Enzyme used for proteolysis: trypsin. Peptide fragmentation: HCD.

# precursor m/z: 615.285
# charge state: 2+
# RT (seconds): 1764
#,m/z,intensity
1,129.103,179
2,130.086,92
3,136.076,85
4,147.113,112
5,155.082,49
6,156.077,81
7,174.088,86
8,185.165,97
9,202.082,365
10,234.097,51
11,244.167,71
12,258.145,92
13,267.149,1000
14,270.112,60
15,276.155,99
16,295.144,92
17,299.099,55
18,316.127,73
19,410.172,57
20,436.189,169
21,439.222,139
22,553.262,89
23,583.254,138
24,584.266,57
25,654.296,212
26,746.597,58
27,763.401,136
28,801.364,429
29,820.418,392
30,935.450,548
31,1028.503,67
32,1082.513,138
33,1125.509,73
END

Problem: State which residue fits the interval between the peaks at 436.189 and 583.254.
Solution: The observed gap, 147.065, agrees with the residue mass of phenylalanine (F), 147.068.

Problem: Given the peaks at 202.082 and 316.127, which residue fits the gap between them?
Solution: Spacing 114.045 -> asparagine (N), residue mass 114.043.

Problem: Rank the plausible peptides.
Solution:
  NSNIFAFC[Carbamidomethyl]EK (99%)

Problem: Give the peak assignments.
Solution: 129.103 (y1-H2O+); 130.086 (y1-NH3+); 147.113 (y1+); 174.088 (a2+); 202.082 (b2+); 258.145 (y2-H2O+); 276.155 (y2+); 299.099 (b3-NH3+); 316.127 (b3+); 436.189 (y3+); 583.254 (y4+); 654.296 (y5+); 801.364 (y6+); 1028.503 (y8+)
Another precursor seems to contribute: FFDGPLNYEK (2+), giving 295.144 (b2+); 410.172 (b3+); 439.222 (y3+); 553.262 (y4+); 763.401 (y6+); 820.418 (y7+); 935.450 (y8+); 1082.513 (y9+)